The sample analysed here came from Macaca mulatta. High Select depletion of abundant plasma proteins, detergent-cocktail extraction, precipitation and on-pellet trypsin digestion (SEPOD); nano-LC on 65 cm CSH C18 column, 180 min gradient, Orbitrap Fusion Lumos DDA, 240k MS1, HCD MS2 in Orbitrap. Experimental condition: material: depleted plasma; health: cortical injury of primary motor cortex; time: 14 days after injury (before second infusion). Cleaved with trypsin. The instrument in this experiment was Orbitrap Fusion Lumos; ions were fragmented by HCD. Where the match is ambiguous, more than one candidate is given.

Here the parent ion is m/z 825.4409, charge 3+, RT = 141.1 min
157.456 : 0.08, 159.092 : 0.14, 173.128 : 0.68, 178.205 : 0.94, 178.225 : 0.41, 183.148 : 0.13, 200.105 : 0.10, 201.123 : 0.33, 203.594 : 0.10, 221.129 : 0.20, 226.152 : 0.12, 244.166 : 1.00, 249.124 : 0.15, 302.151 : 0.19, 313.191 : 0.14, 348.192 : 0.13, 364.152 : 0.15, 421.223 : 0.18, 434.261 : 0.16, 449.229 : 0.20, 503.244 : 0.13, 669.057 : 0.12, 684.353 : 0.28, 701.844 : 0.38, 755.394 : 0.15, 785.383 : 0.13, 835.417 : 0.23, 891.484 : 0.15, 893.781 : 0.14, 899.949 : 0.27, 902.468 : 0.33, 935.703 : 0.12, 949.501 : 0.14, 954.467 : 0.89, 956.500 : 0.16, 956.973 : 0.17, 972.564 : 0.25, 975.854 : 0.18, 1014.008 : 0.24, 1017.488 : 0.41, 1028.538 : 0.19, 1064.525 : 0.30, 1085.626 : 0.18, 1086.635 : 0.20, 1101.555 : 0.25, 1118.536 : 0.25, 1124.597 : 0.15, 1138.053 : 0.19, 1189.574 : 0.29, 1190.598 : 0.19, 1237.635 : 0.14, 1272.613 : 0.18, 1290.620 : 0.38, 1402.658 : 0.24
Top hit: IKVEPLYELVTATDFAYSSTVK
Probability correct: 0.99
Mods: none; Molecular formula: C115H180N24O36; Error: +0.7 ppm; Explained intensity: 22%; Protein match: Complement component C8 beta chain (C8B, A0A1D5RJJ1); Protein positions: 465-486; Taxon: Macaca mulatta; Order taken from the database: I1-L9, Y17-S18, S19-K22
Annotated peaks: 364.152: internal TDF, 434.261: y(4), 684.353: y(6), 755.394: y(7), 902.468: y(8), 1017.488: y(9), 1085.626: b(9), 1086.635: b(9) iso1, 1118.536: y(10), 1189.574: y(11), 1272.613: y(12)-H2O, 1290.620: y(12)